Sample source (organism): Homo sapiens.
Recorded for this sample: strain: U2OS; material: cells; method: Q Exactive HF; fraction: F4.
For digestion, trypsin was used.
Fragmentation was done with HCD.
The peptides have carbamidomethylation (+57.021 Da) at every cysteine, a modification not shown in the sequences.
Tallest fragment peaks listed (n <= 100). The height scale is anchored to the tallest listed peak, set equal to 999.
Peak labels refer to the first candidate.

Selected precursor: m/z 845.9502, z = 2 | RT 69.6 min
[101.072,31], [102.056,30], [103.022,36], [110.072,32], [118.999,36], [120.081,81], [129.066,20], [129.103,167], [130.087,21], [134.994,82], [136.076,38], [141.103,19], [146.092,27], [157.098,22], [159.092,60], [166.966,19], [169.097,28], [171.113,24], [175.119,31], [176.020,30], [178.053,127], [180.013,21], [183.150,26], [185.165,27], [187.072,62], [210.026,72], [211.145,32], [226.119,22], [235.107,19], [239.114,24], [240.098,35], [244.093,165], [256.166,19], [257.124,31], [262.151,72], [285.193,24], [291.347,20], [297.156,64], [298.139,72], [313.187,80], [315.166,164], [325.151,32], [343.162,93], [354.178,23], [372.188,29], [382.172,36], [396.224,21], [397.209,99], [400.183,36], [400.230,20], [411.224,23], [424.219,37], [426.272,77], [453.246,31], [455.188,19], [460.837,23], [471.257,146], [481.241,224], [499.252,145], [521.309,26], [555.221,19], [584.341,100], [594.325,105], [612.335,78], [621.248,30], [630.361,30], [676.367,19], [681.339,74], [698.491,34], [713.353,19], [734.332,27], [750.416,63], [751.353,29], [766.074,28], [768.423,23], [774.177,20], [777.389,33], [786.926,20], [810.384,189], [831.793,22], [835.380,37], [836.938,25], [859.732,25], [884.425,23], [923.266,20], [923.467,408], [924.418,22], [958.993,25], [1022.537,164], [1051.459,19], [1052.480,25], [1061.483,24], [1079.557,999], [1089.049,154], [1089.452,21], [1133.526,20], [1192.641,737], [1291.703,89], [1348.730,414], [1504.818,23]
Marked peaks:
m/z 521.309: y4
m/z 681.339: y5
m/z 810.384: y6
m/z 923.467: y7
m/z 1022.537: y8
m/z 1079.557: y9
m/z 1192.641: y10
m/z 1291.703: y11
m/z 1348.730: y12
m/z 1504.818: y14
m/z 187.072: b2
m/z 244.093: b3
m/z 343.162: b4
m/z 400.183: b5
m/z 499.252: b6
m/z 612.335: b7
m/z 768.423: b9
m/z 129.103: y1-18
m/z 130.087: y1-17
m/z 325.151: b4-18
m/z 382.172: b5-18
m/z 481.241: b6-18
m/z 594.325: b7-18
m/z 750.416: b9-18
m/z 315.166: a4
m/z 372.188: a5
m/z 471.257: a6
m/z 584.341: a7
m/z 836.938: precursor-18^2
m/z 157.098: internal GV
m/z 171.113: internal IG
m/z 256.166: internal VGV
m/z 313.187: internal GVGV
m/z 102.056: immonium E
m/z 120.081: immonium F
Peptide call: GEGVGVIGVIECNFLK, 99%
PTMs: only the fixed ones | Formula: C75H123N19O23S | Backbone bonds with an ion: 11 of 15 | Source protein: MORC family CW-type zinc finger protein 4 (MORC4, Q8TE76) | Protein positions: 356-371 | Residues whose order the peaks leave open: G1-E2, N13-K16